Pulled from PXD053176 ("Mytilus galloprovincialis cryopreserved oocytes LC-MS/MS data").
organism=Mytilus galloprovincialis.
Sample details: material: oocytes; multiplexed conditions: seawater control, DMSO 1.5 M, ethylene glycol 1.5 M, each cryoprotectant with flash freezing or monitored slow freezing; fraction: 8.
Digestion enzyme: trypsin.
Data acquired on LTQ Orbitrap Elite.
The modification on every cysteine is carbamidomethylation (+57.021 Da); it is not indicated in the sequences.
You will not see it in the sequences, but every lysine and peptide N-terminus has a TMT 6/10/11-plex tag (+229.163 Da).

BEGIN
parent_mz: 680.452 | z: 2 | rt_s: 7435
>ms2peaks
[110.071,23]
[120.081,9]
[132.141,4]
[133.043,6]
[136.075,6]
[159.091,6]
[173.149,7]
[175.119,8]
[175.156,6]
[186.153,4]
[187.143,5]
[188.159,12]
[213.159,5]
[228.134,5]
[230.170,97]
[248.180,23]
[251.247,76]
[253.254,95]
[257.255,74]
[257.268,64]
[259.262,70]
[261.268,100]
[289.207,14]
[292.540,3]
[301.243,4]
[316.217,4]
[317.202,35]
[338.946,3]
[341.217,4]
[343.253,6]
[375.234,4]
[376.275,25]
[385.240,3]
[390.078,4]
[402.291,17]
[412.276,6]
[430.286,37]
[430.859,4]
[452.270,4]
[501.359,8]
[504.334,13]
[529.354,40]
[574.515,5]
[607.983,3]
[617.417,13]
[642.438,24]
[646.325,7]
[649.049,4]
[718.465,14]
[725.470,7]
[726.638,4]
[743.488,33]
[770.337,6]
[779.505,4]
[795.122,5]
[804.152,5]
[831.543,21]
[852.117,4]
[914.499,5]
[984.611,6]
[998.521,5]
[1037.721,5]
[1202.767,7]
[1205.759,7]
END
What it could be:
* SLVLTIQK: 0.99
Elemental formula: C57[13C]8H116N12[15N]2O16
Calculated mass: 1358.8903 Da
Explained intensity: 35%
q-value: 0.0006
Protein: Nuclear migration protein nudC (MGAL_10B074680, A0A8B6GXZ3)
Organism: Mytilus galloprovincialis
Peak annotations: 230.17 [cleaved tag]; 289.21 [a1+]; 317.20 [b1+]; 376.28 [y1+]; 402.29 [a2+]; 412.28 [b2-H2O+]; 430.29 [b2+]; 501.36 [a3+]; 504.33 [y2+]; 529.35 [b3+]; 617.42 [y3+]; 642.44 [b4+]; 718.47 [y4+]; 725.47 [b5-H2O+]; 743.49 [b5+]; 831.54 [y5+]